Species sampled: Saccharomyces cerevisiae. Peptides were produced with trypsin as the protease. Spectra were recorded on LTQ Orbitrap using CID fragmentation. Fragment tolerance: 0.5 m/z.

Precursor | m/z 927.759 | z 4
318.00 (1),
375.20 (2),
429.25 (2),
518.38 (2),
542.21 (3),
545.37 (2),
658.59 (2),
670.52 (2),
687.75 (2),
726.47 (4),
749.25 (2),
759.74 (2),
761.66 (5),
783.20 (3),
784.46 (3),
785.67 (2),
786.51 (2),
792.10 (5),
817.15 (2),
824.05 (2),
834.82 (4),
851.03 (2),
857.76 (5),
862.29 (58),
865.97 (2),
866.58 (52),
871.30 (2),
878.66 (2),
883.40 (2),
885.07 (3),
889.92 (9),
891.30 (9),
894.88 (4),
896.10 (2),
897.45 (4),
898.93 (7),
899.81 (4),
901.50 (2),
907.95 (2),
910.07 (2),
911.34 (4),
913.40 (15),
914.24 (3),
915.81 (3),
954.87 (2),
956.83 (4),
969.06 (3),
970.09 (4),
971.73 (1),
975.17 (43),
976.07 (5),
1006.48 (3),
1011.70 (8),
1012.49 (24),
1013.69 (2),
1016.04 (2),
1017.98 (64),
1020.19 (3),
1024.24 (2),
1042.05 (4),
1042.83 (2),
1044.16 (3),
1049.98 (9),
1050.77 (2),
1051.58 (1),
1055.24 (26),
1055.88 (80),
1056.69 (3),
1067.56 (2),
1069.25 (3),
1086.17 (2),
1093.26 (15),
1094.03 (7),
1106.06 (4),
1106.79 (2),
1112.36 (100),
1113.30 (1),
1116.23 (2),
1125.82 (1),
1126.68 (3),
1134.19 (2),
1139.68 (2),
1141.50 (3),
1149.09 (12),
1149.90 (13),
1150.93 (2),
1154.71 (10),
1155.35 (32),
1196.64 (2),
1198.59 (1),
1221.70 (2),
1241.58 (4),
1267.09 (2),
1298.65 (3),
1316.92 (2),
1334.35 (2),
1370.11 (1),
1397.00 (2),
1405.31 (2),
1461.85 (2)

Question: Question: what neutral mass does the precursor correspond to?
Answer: The m/z less the proton mass (1.00728), all multiplied by 4, is 3707.007 Da.

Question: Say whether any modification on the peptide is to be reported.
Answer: No, there is none to report.

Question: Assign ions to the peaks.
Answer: 545.37: b5; 784.46: y7; 889.92: b18-H2O(2+) or y25(3+); 897.45: y8; 913.40: y26(3+); 975.17: y28(3+); 1011.70: y29-H2O(3+); 1017.98: y29(3+); 1055.24: y30(3+); 1093.26: y31(3+); 1106.79: b22(2+); 1112.36: y32(3+); 1149.09: y33-NH3(3+) or y33-H2O(3+); 1298.65: b13; 1461.85: y28(2+)

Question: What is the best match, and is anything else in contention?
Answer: FVQGLLQNAAANAEAKGLDATKLYVSHIQVNQAPK
Confidence: confident, 98%
Competing matches: -

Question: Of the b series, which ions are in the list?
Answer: b5, b13 and b22.